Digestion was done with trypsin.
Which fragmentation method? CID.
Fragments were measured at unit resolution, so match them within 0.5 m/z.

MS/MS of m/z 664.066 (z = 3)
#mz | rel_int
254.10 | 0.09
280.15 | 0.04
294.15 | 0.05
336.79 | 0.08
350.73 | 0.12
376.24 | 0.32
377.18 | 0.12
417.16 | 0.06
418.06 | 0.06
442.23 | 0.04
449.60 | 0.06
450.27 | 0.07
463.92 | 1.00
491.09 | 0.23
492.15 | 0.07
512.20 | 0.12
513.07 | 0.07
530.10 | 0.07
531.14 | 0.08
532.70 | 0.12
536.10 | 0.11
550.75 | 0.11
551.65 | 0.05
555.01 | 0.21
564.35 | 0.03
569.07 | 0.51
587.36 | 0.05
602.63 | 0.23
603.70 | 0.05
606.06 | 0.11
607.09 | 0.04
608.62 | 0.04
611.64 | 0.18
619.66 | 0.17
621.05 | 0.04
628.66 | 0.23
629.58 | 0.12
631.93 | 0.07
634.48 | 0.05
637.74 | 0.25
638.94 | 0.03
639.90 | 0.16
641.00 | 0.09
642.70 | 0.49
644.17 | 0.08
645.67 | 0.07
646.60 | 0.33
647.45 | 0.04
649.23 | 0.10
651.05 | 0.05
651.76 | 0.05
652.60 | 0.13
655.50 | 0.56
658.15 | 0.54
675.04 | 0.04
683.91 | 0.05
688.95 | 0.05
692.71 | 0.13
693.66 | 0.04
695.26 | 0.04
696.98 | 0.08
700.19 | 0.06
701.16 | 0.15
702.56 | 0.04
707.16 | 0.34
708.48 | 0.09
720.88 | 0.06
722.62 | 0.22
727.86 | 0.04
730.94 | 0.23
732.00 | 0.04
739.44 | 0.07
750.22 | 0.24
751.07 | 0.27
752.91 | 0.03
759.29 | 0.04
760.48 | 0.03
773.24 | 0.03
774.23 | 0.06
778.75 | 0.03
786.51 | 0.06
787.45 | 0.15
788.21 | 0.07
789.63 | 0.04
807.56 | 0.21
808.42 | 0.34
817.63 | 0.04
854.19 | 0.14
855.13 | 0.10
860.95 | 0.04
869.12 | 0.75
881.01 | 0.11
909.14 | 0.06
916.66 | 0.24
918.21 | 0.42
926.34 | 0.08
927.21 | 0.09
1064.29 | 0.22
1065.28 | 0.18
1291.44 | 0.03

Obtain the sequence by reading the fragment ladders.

The precursor appears at m/z 664.066 with charge 3+; its neutral mass is 1989.176 Da.

The y ladder begins at 19.018 (water plus a proton) and is read from the C-terminus:
y1 376.24: +357.22 = K(+229.16)
y2 491.09: +114.85 = D
y3 606.06: +114.97 = D
y4 707.16: +101.10 = T
y5 854.19: +147.03 = F
y7 1064.29: +210.10 = a gap that could be L/I + P
Whole peptide (MH+) minus the last y ion: 925.89 = a gap of unknown composition

b series, read from the N-terminus, starting from a proton (1.007):
b1 587.36: +586.35 = K(+229.16) with the terminal +229.16
b2 700.19: +112.83 = L/I
b4 926.34: +226.15 = a gap that could be E + P, or L/I + L/I

These steps get as far as [TMT6plex]-K[TMT6plex]L<gap 226.15><gap 210.10>FTDDK[TMT6plex], leaving the gaps open. Any L could be I.

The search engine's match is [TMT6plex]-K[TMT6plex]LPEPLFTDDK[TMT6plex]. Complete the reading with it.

The gap of 226.15 is PE, calculated 226.095.
The gap of 210.10 is PL, calculated 210.137.
Total: 1989.176 Da calculated, 1989.176 Da from the precursor.

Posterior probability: 0.99
Peak identities:
376.24	y_1
491.09	y_2
606.06	y_3
707.16	y_4
854.19	y_5
1064.29	y_7
532.70	y_7^2
645.67	y_9^2
587.36	b_1
700.19	b_2
350.73	b_2^2
926.34	b_4
463.92	b_4^2
512.20	b_5^2
569.07	b_6^2
642.70	b_7^2
692.71	b_8^2
750.22	b_9^2
808.42	b_10^2
658.15	parent-H2O^3
377.18	y_1+i
492.15	y_2+i
607.09	y_3+i
855.13	y_5+i
1065.28	y_7+i